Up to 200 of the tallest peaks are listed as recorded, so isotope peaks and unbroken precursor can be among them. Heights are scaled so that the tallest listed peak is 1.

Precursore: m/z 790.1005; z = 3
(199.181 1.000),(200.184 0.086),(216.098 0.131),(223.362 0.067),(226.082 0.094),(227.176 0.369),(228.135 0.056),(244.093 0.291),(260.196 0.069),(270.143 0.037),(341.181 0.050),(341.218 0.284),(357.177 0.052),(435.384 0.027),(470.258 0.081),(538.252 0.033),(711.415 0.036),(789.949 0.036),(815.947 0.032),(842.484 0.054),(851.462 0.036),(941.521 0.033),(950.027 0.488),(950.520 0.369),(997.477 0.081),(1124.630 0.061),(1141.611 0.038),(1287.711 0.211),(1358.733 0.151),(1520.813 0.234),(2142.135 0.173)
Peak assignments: 199.181 (a2), 200.184 (a2 iso1), 216.098 (NE-CO internal), 226.082 (NE-H2O internal), 227.176 (b2), 228.135 (IN internal), 244.093 (NE internal), 260.196 (y2), 270.143 (PTA internal), 341.181 (PTAA internal), 341.218 (b3), 357.177 (INE internal), 470.258 (b4), 711.415 (y6), 941.521 (y18-NH3^2), 950.027 (y18^2), 1124.630 (y10), 1287.711 (y11), 1358.733 (y12), 2142.135 (y20)
Best candidate: IINEPTAASLAYGLDKAHKDLK
Assignment confidence: 90%
Other possibilities: -
Modifications: none | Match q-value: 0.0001 | From protein: Chaperone protein DnaK (dnaK, A0A060HMF2) | Residues: 148-169 | Organism: Nitrososphaera viennensis | Measured neutral mass: 2367.280 Da | Order taken from the database: P5-L10, G13-K16, A17-D20, L21-K22

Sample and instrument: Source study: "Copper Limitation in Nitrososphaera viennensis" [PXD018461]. Material from Nitrososphaera viennensis EN76 was analysed. enzyme=trypsin. Instrument = Q Exactive Plus. Processing: isotope clusters collapsed and converted to charge 1; other peaks left as measured.